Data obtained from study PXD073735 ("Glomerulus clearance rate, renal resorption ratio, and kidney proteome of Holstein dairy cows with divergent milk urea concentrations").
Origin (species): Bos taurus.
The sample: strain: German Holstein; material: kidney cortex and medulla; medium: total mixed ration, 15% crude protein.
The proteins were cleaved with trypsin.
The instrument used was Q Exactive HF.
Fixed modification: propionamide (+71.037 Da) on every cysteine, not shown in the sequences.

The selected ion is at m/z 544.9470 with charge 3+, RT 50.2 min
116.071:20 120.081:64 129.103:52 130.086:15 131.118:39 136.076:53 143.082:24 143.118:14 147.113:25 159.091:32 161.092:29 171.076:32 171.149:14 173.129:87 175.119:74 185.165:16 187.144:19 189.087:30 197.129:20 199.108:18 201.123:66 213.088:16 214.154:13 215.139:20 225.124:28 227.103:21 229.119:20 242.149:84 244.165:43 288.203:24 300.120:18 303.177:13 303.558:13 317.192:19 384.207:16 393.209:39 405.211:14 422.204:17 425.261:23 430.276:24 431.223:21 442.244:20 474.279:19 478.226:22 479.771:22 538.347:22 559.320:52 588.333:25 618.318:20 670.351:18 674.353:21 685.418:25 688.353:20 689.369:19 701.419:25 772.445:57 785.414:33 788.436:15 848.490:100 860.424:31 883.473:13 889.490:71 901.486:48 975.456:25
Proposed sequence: QIYLSENPEEIAAR
P(correct): 98%
Chemical formula: C71H113N19O25 | Monoisotopic mass: 1631.8155 Da | Precursor error: +2.2 ppm | Cleavages seen: 8 of 13 | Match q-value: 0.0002 | From protein: DCC-interacting protein 13-alpha (APPL1, A5PKI0) | Residues: 376-389 | Protein's organism: Bos taurus | Measured neutral mass: 1631.819 Da | Stretches of unproven order: Q1-I2, L4-N7
Peaks accounted for:
- y(1), 175.119
- y(3), 317.192
- y(4), 430.276
- y(5), 559.320
- y(6), 688.353
- y(7), 785.414
- y(7)^2, 393.209
- b(2), 242.149
- b(3), 405.211
- y(6)-H2O, 670.351
- y(7)-H2O^2, 384.207
- b(2)-NH3, 225.124
- a(2), 214.154
- immonium Y, 136.076